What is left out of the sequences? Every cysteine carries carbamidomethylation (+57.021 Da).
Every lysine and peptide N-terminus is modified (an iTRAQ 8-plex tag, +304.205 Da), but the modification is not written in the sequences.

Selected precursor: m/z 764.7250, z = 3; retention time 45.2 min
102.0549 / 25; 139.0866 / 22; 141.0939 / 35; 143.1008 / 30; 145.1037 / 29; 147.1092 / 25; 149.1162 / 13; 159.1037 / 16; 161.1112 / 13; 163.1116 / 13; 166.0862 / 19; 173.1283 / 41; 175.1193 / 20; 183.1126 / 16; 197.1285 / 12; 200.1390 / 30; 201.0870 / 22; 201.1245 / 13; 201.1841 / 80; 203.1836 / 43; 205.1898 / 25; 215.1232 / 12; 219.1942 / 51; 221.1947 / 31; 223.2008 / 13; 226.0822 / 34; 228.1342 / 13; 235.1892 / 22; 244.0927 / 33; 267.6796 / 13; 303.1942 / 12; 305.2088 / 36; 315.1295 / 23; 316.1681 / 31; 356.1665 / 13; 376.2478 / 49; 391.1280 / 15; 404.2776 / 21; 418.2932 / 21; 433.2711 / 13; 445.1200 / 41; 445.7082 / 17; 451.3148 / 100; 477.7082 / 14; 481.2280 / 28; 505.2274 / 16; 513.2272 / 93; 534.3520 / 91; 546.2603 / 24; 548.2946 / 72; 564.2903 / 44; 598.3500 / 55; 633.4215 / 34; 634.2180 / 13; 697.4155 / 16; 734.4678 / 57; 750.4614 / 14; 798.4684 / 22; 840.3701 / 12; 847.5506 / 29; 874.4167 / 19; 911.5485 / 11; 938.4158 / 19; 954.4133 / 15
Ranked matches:
#1 AGDM[Dioxidation]ENAENILTVM[Oxidation]K, highly likely, 90%
Mass error: -2.9 ppm | Intensity explained: 34% | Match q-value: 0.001 | Protein: Leucine-rich PPR motif-containing protein, mitochondrial (Lrpprc, F1LM33) | Protein positions: 250-264 | Observed mass: 2291.153 Da | Stretches of unproven order: M4-E5, A7-I10
Interpreted peaks:
m/z 451.31: y1
m/z 534.35: y2-64
m/z 548.29: b3
m/z 734.47: y4-64
m/z 598.35: y2
m/z 376.25: b1
m/z 305.21: tag ion
m/z 633.42: y3-64
m/z 847.55: y5-64
m/z 102.05: imm E
m/z 798.47: y4
m/z 697.42: y3
m/z 954.41: b6
m/z 433.27: b2
m/z 840.37: b5
m/z 911.55: y5

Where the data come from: Species: Rattus rattus. The sample: material: INS-1E insulinoma cells; strain: INS-1E. Proteins were digested with trypsin. The instrument in this experiment was LTQ Orbitrap Velos; ions were fragmented by HCD.